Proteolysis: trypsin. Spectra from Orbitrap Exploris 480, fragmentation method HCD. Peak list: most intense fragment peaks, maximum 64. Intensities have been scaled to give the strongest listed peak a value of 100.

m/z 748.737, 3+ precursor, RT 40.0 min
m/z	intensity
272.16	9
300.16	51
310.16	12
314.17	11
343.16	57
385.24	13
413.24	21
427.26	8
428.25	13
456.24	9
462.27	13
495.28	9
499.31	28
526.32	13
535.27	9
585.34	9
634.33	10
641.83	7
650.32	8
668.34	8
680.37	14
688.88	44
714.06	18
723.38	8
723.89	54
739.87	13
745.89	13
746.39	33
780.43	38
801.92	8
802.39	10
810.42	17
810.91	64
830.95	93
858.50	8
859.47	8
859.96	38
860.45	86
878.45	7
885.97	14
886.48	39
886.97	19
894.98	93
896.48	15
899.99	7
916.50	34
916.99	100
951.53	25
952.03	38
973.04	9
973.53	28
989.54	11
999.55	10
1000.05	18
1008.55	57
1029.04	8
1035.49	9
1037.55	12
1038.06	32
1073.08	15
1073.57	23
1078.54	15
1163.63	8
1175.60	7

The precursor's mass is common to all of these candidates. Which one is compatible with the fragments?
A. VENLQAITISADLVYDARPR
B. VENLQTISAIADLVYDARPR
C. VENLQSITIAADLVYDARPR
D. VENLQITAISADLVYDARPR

B (VENLQTISAIADLVYDARPR).

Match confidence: high, 99%
Fragment ions:
* 830.95 = y15 2+
* 894.98 = y16 2+
* 1008.55 = y18 2+
* 343.16 = b3
* 723.89 = y13 2+
* 300.16 = int(IAD)
* 886.48 = y16-NH3 2+
* 952.03 = y17 2+ iso1
* 780.43 = y14 2+
* 499.31 = y4
* 951.53 = y17 2+
* 1073.57 = y19 2+ iso1
* 413.24 = int(IADL)
* 1000.05 = y18-NH3 2+
* 1073.08 = y19 2+
* 680.37 = y12 2+
* 885.97 = y16-H2O 2+
* 385.24 = int(ISAI)
* 428.25 = a4
* 989.54 = y8
* 999.55 = y18-H2O 2+
* 495.28 = y8 2+
* 456.24 = b4
* 1175.60 = y10